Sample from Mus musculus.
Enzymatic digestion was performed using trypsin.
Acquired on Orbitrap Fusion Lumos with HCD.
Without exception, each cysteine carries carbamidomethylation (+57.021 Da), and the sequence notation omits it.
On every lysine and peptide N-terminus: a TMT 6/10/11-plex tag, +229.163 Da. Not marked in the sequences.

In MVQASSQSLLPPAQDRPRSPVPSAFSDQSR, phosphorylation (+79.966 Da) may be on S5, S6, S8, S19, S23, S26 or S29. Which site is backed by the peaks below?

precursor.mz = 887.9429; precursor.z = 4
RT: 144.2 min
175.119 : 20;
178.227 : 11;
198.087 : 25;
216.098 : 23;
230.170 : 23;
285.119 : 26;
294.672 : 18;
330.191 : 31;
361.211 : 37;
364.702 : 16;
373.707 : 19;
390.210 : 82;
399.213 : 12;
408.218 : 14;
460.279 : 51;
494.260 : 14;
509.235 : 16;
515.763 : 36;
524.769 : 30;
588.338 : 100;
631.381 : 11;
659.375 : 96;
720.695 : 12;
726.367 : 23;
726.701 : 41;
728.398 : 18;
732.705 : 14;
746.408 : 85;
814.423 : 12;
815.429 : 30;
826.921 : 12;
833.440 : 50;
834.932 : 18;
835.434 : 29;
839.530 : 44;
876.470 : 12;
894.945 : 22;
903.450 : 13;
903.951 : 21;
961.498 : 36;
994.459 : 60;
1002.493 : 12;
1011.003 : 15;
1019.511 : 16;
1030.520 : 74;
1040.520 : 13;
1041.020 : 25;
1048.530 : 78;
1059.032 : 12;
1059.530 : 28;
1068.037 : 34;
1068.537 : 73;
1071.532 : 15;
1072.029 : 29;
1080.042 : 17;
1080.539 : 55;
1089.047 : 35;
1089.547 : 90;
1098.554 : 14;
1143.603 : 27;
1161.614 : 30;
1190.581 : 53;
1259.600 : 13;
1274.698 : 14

It sits on S19: MVQASSQSLLPPAQDRPRS[+79.9663]PVPSAFSDQSR. S19 fits y9 at 994.459 and y11 at 1190.581; the alternative, S23, fails to. Evidence: y9 at 994.459 and y11 at 1190.581. Fits S19. Does not fit S26. On the basis of y3 at 390.210, y9 at 994.459 and y11 at 1190.581, the site that fits is S19, not S29.

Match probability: 99%
Matched peaks: b3 (588.34) | b4 (659.38) | b5 (746.41) | y3 (390.21) | b8 (1048.53) | b8-H2O (1030.52) | y9 (994.46) | y11 (1190.58) | b2 (460.28) | b6 (833.44) | b1 (361.21) | b7 (961.50) | y20-H3PO4^2+ (1089.05) | b6-H2O (815.43) | b9 (1161.61) | y15-H3PO4^2+ isotope (835.43) | b9-H2O (1143.60) | y19-H3PO4^2+ isotope (1041.02) | SQ-H2O internal (198.09) | SQ internal (216.10) | intact tag (230.17) | y1 (175.12) | y15-H3PO4^2+ (834.93) | b5-H2O (728.40) | PPAQD internal (509.24) | b10 (1274.70) | y19-H3PO4^2+ (1040.52) | y12-H3PO4 (1259.60) | a4 (631.38)